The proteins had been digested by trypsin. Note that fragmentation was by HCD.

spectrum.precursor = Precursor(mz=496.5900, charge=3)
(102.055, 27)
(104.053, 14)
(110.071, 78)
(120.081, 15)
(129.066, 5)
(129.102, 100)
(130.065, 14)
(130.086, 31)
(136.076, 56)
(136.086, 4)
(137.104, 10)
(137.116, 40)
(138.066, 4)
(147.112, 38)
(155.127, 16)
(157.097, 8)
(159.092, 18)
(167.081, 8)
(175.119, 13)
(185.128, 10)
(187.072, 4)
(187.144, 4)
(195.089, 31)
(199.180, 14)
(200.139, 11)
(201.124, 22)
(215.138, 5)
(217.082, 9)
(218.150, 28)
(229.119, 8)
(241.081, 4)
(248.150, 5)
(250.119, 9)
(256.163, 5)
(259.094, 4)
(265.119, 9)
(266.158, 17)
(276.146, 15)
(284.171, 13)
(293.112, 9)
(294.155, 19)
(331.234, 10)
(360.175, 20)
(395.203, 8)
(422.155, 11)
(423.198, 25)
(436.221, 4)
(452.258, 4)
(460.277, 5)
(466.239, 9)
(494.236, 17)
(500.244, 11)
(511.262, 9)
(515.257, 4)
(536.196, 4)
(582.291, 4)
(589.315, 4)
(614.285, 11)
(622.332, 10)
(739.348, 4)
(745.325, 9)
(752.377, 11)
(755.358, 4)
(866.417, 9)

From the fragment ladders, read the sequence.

The precursor is at m/z 496.5900, its charge is 3+, and its neutral mass is 1486.748 Da.

y series, C-terminal end first, starting from the mass of water plus a proton (19.018):
y1 147.112: +128.094 = K
y2 218.150: +71.038 = A
y3 331.234: +113.084 = L/I
y4 460.277: +129.043 = E
y5 589.315: +129.038 = E
y6 752.377: +163.062 = Y
y7 866.417: +114.040 = N
From the end of the y ladder to the whole peptide (MH+): 621.34 = a gap that this step does not resolve

With a proton (1.007) as the starting point, the b ladder from the N-terminus reads:
b2 195.089: +194.082 = a gap that could be G + H
b3 294.155: +99.066 = V
b4 423.198: +129.043 = E
b5 494.236: +71.038 = A
b6 622.332: +128.096 = K

From these steps alone: <gap 194.082>VEAKNYEELAK. Mass does not tell L from I, so L stands for either.

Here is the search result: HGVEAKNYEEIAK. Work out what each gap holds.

194.082 = HG (calculated 194.080)
Calculated mass 1486.742 Da; observed 1486.748 Da.

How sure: 99%
What each peak is: {"102.055": "imm. E", "110.071": "imm. H", "129.102": "y1-18", "130.086": "y1-17", "136.076": "imm. Y", "147.112": "y1", "157.097": "int. GV", "185.128": "int. IA", "195.089": "b2", "200.139": "y2-18", "201.124": "y2-17", "218.150": "y2", "229.119": "int. VE", "241.081": "int. EE-18", "259.094": "int. EE", "265.119": "int. YE-28", "266.158": "a3", "276.146": "b3-18", "293.112": "int. YE", "294.155": "b3", "331.234": "y3", "360.175": "b7-17^2", "395.203": "a4", "422.155": "int. YEE", "423.198": "b4", "460.277": "y4", "466.239": "a5", "494.236": "b5", "536.196": "int. NYEE", "589.315": "y5", "622.332": "b6", "752.377": "y6", "866.417": "y7"}